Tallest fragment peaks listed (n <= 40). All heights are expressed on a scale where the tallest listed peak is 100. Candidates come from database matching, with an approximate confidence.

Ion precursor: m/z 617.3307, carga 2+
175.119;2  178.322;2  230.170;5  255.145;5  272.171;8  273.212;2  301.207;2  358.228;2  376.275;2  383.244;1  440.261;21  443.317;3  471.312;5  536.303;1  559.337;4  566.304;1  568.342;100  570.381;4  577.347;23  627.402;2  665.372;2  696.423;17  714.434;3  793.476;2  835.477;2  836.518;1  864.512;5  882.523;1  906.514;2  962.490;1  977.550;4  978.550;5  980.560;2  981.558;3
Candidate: (+229.16)-AGIVGS(+79.97)PAPR (0.99)
Modifications: a TMT 6/10/11-plex tag on the N-terminus and phosphorylation on S6; Elemental formula: C48[13C]4H90N14[15N]O17P; Error: -1.0 ppm; Intensity explained: 78%; Protein match: Testis-specific Y-encoded-like protein 1 (Tspyl1, O88852)
Fragment matches:
175.119;2 [y(1)]  178.322;2 [unknown]  230.170;5 [whole tag]  255.145;5 [y(2)-NH3]  272.171;8 [y(2)]  273.212;2 [a(1)]  301.207;2 [b(1)]  358.228;2 [b(2)]  376.275;2 [unknown]  383.244;1 [unknown]  440.261;21 [y(4)]  443.317;3 [a(3)]  471.312;5 [b(3)]  536.303;1 [unknown]  559.337;4 [unknown]  566.304;1 [y(6)-H3PO4]  568.342;100 [precursor-H3PO4 2+]  570.381;4 [b(4)]  577.347;23 [unknown]  627.402;2 [b(5)]  665.372;2 [y(7)-H3PO4]  696.423;17 [b(6)-H3PO4]  714.434;3 [unknown]  793.476;2 [b(7)-H3PO4]  835.477;2 [y(9)-H3PO4]  836.518;1 [unknown]  864.512;5 [b(8)-H3PO4]  882.523;1 [unknown]  906.514;2 [unknown]  962.490;1 [b(8)]  977.550;4 [unknown]  978.550;5 [unknown]  980.560;2 [unknown]  981.558;3 [unknown]

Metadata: organism=Mus musculus. Tissue proteins extracted, trypsin digested, TMT 10-plex labeled and pooled; acetyl-lysine immunoaffinity enrichment, then TiO2 phosphopeptide enrichment of flow-through; 2D nanoLC-MS/MS on Dionex UltiMate 3000 with Orbitrap Fusion Lumos, MS2 quantification. The sample: strain: C57BL/6J; material: quadriceps muscle; extract: TiO2 phosphopeptide enrichment (acetyl-lysine flow-through); sex: female; mixed groups: young, aged, aged + Corylin, pooled reference. The proteins had been digested by trypsin. Which instrument? Orbitrap Fusion Lumos.